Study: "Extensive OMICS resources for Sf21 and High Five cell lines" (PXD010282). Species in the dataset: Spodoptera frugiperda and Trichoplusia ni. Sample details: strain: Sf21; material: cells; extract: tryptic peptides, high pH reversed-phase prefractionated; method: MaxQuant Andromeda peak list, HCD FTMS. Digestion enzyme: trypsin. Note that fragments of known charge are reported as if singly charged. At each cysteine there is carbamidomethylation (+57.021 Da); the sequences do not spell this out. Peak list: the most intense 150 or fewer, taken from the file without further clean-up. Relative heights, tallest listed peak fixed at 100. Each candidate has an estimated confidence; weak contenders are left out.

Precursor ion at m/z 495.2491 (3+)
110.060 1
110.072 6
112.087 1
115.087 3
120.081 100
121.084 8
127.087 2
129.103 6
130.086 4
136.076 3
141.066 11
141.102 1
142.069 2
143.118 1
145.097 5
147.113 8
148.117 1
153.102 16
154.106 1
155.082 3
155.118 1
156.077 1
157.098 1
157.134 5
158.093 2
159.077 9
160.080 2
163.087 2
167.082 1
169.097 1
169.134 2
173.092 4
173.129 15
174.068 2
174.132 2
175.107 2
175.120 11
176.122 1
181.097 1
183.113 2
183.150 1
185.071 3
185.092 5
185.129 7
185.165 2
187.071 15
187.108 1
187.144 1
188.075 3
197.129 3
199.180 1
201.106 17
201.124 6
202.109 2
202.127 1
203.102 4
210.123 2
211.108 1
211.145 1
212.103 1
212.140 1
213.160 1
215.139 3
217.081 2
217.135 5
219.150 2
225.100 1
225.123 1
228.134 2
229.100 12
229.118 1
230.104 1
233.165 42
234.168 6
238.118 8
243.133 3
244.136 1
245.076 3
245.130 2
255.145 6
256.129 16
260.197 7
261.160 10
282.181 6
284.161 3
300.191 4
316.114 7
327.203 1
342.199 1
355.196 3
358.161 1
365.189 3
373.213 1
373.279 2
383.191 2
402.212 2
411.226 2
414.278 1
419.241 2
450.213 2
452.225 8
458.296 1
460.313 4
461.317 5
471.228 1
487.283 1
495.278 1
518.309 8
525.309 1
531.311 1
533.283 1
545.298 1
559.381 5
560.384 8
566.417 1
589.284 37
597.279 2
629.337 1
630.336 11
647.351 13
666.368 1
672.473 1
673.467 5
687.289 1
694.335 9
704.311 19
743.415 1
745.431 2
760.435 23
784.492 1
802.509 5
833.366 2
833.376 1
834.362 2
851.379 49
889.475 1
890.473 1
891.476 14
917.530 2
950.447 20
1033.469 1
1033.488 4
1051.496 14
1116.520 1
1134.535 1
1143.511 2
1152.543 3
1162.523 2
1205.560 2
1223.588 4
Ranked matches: {"FLATTVFDHSW(+3.99)R": 0.90}
Modifications: oxidation to kynurenine on W11 | Mass error: -0.1 ppm | Matched intensity: 51% | Bonds covered: 10 of 11 | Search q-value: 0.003 | Measured neutral mass: 1482.725 Da | Residues the ladder does not order: F1-L2
Explained peaks: 175.12 (y1); 365.19 (y2); 452.23 (y3); 589.28 (y4); 704.31 (y5); 851.38 (y6); 950.45 (y7); 1051.50 (y8); 1152.54 (y9); 1223.59 (y10); 261.16 (b2); 158.09 (y1-NH3); 687.29 (y5-NH3); 833.37 (y6-H2O); 1033.49 (y8-H2O); 1134.54 (y9-H2O); 1205.56 (y10-H2O); 233.17 (a2); 145.10 (internal AT-CO); 155.08 (internal AT-H2O); 157.13 (internal LA-CO); 173.09 (internal AT); 173.13 (internal TV-CO); 175.11 (internal TT-CO); 183.11 (internal TV-H2O); 185.09 (internal TT-H2O); 185.13 (internal LA); 201.12 (internal TV); 203.10 (internal TT); 225.10 (internal HS); 110.07 (imm. H); 112.09 (imm. R-NH3); 120.08 (imm. F); 121.08 (imm. F M+1); 174.13 (internal TV-CO M+1); 176.12 (y1 M+1); 202.13 (internal TV M+1); 234.17 (a2 M+1); 834.36 (y6-H2O M+1)